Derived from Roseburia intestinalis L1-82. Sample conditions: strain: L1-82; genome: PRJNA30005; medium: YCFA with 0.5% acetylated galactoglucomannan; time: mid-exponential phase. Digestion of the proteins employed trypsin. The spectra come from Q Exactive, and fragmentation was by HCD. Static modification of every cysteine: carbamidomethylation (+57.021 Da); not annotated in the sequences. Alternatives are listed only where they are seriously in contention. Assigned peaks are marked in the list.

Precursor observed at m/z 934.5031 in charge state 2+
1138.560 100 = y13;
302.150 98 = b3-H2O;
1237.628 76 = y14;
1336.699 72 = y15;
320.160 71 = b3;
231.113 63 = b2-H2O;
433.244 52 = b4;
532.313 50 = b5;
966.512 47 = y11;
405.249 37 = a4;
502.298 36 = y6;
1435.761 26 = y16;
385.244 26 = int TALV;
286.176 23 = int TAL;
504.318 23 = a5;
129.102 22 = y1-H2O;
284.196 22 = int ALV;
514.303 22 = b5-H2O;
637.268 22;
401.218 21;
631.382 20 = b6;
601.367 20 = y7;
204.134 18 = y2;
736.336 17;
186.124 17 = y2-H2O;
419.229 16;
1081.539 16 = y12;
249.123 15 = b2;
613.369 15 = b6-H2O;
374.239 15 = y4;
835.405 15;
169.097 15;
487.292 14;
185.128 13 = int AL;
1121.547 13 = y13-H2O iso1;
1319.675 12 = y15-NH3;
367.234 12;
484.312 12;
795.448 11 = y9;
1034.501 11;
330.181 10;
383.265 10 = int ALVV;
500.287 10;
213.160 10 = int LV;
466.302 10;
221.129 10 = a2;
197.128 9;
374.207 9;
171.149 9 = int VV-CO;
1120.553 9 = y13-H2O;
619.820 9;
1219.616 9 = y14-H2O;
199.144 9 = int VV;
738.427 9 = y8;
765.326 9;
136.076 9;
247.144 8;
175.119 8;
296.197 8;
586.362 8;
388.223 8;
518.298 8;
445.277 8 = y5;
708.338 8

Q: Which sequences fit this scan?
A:
* FTALVVVGDGNGHVGAGLGK - 99%

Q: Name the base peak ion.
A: mz=1138.560; ion=y13; description=the last 13 residues (GDGNGHVGAGLGK), charge 1+